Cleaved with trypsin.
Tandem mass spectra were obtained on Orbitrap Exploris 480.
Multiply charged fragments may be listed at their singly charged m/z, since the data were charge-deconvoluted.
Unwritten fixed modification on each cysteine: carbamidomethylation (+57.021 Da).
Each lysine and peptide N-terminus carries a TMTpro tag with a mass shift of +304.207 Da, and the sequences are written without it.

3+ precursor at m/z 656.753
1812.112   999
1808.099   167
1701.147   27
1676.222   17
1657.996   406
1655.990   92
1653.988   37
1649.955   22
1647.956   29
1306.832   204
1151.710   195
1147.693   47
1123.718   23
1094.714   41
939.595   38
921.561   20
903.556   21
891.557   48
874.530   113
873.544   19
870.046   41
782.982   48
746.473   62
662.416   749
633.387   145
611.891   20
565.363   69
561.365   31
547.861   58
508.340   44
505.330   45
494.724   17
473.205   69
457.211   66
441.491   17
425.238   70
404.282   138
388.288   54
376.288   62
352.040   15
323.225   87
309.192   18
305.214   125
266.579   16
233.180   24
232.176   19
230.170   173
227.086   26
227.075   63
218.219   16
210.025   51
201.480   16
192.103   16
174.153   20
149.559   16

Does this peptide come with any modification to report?
No, there is none to report.

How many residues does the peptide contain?
10 residues.

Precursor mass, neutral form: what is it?
1967.237 Da = 3 × (m/z − 1.00728).

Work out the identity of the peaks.
* 662.416 = y4
* 1306.832 = b6
* 633.387 = b3
* 404.282 = b1
* 305.214 = tag ion
* 874.530 = b5
* 565.363 = y3
* 746.473 = b4
* 376.288 = a1
* 547.861 = y5 2+
* 782.982 = y9 2+
* 505.330 = b2
* 508.340 = y2
* 1094.714 = y5
* 611.891 = y6 2+

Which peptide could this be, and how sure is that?
VTQLQKPGGK
Confidence in the match: 0.99
Competing matches: -

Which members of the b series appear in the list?
b1, b2, b3, b4, b5 and b6.

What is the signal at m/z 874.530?
m/z 874.530, ion b5, the first 5 residues (VTQLQ), charge 1+.